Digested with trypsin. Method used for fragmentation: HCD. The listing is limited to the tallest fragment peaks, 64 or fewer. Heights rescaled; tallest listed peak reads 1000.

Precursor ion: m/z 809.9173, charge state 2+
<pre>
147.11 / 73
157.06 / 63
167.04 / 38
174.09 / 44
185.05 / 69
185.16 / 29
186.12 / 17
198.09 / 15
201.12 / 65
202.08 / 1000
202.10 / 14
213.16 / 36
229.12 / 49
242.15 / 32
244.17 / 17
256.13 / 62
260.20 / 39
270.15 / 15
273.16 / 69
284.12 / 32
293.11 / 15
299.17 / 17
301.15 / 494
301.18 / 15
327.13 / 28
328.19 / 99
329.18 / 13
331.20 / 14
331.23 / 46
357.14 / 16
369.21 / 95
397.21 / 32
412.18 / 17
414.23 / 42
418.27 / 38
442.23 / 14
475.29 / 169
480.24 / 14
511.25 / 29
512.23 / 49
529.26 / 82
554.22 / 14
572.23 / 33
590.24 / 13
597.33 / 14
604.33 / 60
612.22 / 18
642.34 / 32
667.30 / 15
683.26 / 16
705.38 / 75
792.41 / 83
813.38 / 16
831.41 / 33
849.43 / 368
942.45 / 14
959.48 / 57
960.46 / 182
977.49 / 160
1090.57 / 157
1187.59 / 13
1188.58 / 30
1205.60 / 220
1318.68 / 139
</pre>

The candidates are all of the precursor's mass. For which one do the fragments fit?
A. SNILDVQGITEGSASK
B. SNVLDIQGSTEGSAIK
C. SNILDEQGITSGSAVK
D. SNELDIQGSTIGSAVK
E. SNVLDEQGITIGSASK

The answer is B, SNVLDIQGSTEGSAIK. Count the b and y ions that match: 6 for A, 18 for B, 2 for C, 2 for D and 8 for E.

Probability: 0.99
Assigned peaks:
  147.11 y1
  174.09 a2
  185.05 b2-NH3
  185.16 VL-CO internal
  201.12 LD-CO internal
  202.08 b2
  213.16 VL internal
  229.12 LD internal
  242.15 IQ internal
  260.20 y2
  273.16 a3
  284.12 b3-NH3
  299.17 IQG internal
  301.15 b3
  328.19 VLD internal
  329.18 GSAI internal
  331.23 y3
  397.21 b4-NH3
  414.23 b4
  418.27 y4
  442.23 NVLD internal
  475.29 y5
  480.24 y10-H2O^2
  511.25 b5-H2O
  512.23 b5-NH3
  529.26 b5
  604.33 y6
  642.34 b6
  705.38 y7
  792.41 y8
  849.43 y9
  959.48 y10-H2O
  960.46 y10-NH3
  977.49 y10
  1090.57 y11
  1187.59 y12-H2O
  1188.58 y12-NH3
  1205.60 y12
  1318.68 y13